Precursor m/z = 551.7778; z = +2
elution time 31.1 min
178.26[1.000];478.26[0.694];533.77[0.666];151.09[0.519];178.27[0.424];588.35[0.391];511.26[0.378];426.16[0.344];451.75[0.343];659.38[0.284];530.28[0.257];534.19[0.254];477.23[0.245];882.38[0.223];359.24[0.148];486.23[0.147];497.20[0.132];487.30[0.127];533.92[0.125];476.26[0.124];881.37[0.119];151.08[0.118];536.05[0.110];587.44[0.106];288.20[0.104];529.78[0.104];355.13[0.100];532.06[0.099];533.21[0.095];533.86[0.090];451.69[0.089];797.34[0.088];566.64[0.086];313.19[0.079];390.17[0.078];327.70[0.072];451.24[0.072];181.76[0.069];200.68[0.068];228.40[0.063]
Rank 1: EENAATQARL, probability 99%
Modified residues: none
Elemental formula: C44H75N15O18
Error: -0.4 ppm
Matched intensity: 32%
Backbone bonds with an ion: 6 of 9
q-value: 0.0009
Species: Homo sapiens
Peak labels:
178.26[1.000] [?];478.26[0.694] [y9-H2O 2+];533.77[0.666] [?];151.09[0.519] [?];178.27[0.424] [?];588.35[0.391] [y5];511.26[0.378] [?];426.16[0.344] [b4-H2O];451.75[0.343] [?];659.38[0.284] [y6];530.28[0.257] [?];534.19[0.254] [?];477.23[0.245] [b9-H2O 2+];882.38[0.223] [?];359.24[0.148] [y3];486.23[0.147] [b9 2+];497.20[0.132] [b5-H2O];487.30[0.127] [y4];533.92[0.125] [?];476.26[0.124] [?];881.37[0.119] [?];151.08[0.118] [?];536.05[0.110] [?];587.44[0.106] [?];288.20[0.104] [y2];529.78[0.104] [?];355.13[0.100] [b3-H2O];532.06[0.099] [?];533.21[0.095] [?];533.86[0.090] [?];451.69[0.089] [?];797.34[0.088] [b8-H2O];566.64[0.086] [?];313.19[0.079] [?];390.17[0.078] [?];327.70[0.072] [?];451.24[0.072] [?];181.76[0.069] [?];200.68[0.068] [?];228.40[0.063] [?]

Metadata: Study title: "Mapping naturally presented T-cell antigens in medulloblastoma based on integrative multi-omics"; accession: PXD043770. The sample was obtained from Homo sapiens. The peptides under study were measured in the absence of a protease digestion step. Peptides were fragmented with CID and the spectra were recorded on Orbitrap Fusion Lumos.